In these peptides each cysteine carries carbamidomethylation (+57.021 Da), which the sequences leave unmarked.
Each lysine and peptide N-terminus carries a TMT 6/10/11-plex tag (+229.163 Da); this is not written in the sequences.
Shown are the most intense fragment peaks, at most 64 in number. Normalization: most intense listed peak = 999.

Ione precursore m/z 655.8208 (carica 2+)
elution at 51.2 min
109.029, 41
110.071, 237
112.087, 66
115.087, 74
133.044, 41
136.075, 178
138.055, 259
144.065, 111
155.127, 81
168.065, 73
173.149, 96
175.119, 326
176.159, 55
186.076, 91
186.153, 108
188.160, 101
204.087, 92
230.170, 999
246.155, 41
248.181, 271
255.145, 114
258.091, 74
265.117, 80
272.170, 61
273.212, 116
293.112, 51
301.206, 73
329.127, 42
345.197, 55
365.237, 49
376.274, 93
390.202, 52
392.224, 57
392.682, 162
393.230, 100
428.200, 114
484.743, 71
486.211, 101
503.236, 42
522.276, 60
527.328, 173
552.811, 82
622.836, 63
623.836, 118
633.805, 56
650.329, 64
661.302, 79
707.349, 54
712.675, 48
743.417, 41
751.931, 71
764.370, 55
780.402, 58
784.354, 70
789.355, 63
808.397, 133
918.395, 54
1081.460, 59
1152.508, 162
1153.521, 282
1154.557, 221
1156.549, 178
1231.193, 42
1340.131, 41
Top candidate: YEQGTPCAR 99%
Modifications: only the fixed ones | Share of listed intensity explained: 34% | Cleavages seen: 7 of 8 | Peptide ends: one end was not made by the enzyme
Peak assignments: y_1 (175.119) | y_2 (246.155) | y_4 (503.236) | y_6 (661.302) | y_7 (789.355) | y_8 (918.395) | b_1 (393.230) | b_2 (522.276) | b_3 (650.329) | b_4 (707.349) | b_5 (808.397) | y_4-NH3 (486.211) | a_1 (365.237) | a_5 (780.402) | imm. R-NH3 (112.087) | imm. Y (136.075) | intact tag (230.170)

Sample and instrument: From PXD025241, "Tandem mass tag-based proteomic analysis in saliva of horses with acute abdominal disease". The sample material stems from Equus caballus. Recorded for this sample: material: saliva; mixed conditions: acute abdominal disease and healthy horses with pooled internal standard. The proteins had been digested by trypsin. Tandem mass spectra were obtained on Q Exactive Plus.